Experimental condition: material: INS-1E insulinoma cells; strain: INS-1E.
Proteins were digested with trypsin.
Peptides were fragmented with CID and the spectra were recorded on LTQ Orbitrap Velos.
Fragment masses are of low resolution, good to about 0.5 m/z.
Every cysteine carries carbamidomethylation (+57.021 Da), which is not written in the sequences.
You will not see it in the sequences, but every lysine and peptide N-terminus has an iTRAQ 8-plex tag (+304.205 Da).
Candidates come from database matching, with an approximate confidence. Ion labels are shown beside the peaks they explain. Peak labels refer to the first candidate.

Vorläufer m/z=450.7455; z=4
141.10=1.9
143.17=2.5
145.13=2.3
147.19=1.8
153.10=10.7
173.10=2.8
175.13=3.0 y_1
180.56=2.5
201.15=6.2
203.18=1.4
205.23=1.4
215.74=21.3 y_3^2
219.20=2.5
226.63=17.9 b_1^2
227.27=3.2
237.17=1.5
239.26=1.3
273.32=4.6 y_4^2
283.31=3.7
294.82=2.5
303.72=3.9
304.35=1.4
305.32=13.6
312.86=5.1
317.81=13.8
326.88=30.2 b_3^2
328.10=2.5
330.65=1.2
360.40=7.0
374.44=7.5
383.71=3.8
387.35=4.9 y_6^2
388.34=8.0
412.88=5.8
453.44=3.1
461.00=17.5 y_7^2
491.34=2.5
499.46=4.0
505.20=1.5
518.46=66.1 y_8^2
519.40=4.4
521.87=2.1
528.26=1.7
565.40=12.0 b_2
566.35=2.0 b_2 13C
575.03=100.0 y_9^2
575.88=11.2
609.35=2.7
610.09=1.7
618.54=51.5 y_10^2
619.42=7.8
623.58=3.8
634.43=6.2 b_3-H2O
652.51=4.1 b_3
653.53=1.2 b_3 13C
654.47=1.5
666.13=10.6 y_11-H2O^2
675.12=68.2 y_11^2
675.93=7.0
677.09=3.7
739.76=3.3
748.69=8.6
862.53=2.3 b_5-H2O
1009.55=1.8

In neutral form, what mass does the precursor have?
The calculation (m/z − 1.00728) × 4 returns 1798.953 Da.

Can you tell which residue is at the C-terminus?
R = arginine.

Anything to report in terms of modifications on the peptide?
Yes - oxidation on M1.

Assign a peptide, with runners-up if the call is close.
M[Oxidation]LSLDFLDDVRR
Probability: 99%
Alternatives: n/a

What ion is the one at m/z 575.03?
The m/z 575.03 peak is y_9^2, meaning the last 9 residues (LDFLDDVRR), charge 2+.

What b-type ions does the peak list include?
b1, b2 and b3.

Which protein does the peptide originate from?
Signal peptidase complex catalytic subunit SEC11A (Sec11a, P42667, Rattus norvegicus), residues 1 to 12 (other genes whose proteins hold it: 1).